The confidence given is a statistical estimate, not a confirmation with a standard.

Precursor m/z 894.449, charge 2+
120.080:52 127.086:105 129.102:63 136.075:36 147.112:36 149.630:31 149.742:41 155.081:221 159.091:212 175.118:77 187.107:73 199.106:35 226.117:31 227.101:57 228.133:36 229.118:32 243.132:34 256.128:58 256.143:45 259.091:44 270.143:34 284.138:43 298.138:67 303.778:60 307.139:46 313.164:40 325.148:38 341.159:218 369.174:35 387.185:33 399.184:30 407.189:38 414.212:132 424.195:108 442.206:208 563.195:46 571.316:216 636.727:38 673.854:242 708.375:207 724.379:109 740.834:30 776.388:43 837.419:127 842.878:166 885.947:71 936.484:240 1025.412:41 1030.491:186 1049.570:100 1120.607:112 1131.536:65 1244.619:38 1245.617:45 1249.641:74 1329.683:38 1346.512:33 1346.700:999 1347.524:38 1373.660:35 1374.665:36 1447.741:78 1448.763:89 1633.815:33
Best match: GPWTPEAIVEHPEAVR
P(correct): 99%
Close rivals: none found
Elemental formula: C81H122N22O24; Cleavages seen: 11 of 15; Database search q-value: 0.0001; Termini: one end was not made by the enzyme; Residues the ladder does not order: G1-P2, P12-V15
Ion assignments: 127.086 [a2], 155.081 [b2], 159.091 [imm W], 175.118 [y1], 199.106 [internal TP], 227.101 [internal PE], 229.118 [internal VE], 256.143 [internal PW-CO], 284.138 [internal PW], 298.138 [internal PEA], 313.164 [a3], 341.159 [b3], 399.184 [internal TPEA], 414.212 [a4], 424.195 [b4-H2O], 442.206 [b4], 571.316 [y5], 673.854 [y12++], 708.375 [y6], 724.379 [y13++], 837.419 [y7], 885.947 [parent-NH3++], 936.484 [y8], 1049.570 [y9], 1120.607 [y10], 1249.641 [y11], 1329.683 [y12-NH3], 1346.700 [y12], 1447.741 [y13], 1633.815 [y14]

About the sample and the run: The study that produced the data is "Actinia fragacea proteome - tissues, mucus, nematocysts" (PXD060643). This sample is of Actinia fragacea origin. Experimental condition: extract: SDT buffer protein extract, trypsin digest. Digestion of the proteins employed trypsin. The mass spectrometer used was Q Exactive HF, with HCD as the fragmentation method.